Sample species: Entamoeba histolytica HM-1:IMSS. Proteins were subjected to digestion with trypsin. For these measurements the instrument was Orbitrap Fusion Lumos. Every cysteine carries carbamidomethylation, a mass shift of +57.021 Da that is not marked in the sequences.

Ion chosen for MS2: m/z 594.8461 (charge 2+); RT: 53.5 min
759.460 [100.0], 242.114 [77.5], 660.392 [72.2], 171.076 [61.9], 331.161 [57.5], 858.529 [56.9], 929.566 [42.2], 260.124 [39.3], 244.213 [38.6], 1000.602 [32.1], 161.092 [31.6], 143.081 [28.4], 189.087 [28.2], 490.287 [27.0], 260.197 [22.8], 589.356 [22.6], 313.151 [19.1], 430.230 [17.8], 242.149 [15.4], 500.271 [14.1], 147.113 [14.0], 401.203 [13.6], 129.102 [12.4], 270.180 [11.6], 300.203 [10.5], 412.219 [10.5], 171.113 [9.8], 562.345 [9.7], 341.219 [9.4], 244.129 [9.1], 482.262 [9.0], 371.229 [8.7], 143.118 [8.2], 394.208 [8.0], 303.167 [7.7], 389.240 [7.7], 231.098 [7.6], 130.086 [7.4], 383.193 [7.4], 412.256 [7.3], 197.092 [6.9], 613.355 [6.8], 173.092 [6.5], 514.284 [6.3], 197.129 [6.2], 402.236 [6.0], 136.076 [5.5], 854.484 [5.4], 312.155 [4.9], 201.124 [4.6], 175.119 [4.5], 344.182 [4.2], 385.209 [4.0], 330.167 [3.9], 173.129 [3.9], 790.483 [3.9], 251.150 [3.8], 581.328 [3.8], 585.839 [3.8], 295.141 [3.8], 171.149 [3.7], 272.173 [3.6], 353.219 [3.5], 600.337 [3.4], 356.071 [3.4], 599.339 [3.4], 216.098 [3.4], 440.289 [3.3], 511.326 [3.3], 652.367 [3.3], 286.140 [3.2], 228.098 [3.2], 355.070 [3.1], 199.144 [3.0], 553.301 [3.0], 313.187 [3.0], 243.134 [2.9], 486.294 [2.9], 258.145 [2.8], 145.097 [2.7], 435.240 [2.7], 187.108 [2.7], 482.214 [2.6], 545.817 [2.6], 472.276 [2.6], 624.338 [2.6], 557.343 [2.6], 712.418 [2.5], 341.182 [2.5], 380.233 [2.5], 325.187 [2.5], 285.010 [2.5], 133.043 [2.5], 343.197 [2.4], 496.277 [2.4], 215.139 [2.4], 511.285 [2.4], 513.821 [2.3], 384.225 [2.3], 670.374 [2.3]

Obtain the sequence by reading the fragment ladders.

The precursor at m/z 594.8461, charge 2+, has a neutral mass of 1187.678 Da.

y ions in order from the C-terminus, measured from water plus a proton (19.018):
y1 147.113: +128.095 = K
y2 260.197: +113.084 = L/I
y3 389.240: +129.043 = E
y4 490.287: +101.047 = T
y5 589.356: +99.069 = V
y6 660.392: +71.036 = A
y7 759.460: +99.068 = V
y8 858.529: +99.069 = V
y9 929.566: +71.037 = A
y10 1000.602: +71.036 = A
Subtract the last y ion from the whole peptide (MH+): 188.08 = a gap that could be S + T

The b ladder begins at 1.007 (a proton) and is read from the N-terminus:
b2 189.087: +188.080 = a gap that could be G + M, or S + T
b3 260.124: +71.037 = A
b4 331.161: +71.037 = A
b5 430.230: +99.069 = V
b7 600.337: +170.107 = a gap that could be A + V, or G + L/I

Result: [188.080 Da]AAVVAVTELK, incomplete where a mass is shown. L is written for L/I.

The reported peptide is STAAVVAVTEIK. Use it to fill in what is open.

ST weighs 188.080, for the gap of 188.080.
Total: 1187.676 Da calculated, 1187.678 Da from the precursor.

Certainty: 0.99
Peak annotations:
y1 147.11
y2 260.20
y3 389.24
y4 490.29
y5 589.36
y6 660.39
y7 759.46
y7²⁺ 380.23
y8 858.53
y9 929.57
y10 1000.60
b2 189.09
b3 260.12
b4 331.16
b5 430.23
b7 600.34
y1-H2O 129.10
y1-NH3 130.09
y3-H2O 371.23
y4-H2O 472.28
b2-H2O 171.08
b3-H2O 242.11
b4-H2O 313.15
b5-H2O 412.22
b6-H2O 511.29
a2 161.09
a4 303.17
a5 402.24
parent-H2O²⁺ 585.84
int AA 143.08
int AV-CO 143.12
int TA-CO 145.10
int AV 171.11
int VV-CO 171.15
int TA 173.09
int VT-CO 173.13
int VV 199.14
int VT 201.12
int EI-CO 215.14
int TE 231.10
int AAV 242.15
int EI 243.13
int TAA 244.13
int AVV 270.18
int VTE-H2O 312.16
int VTE 330.17
int AAVV 341.22
int TAAV 343.20
int TEI 344.18
int AVTE 401.20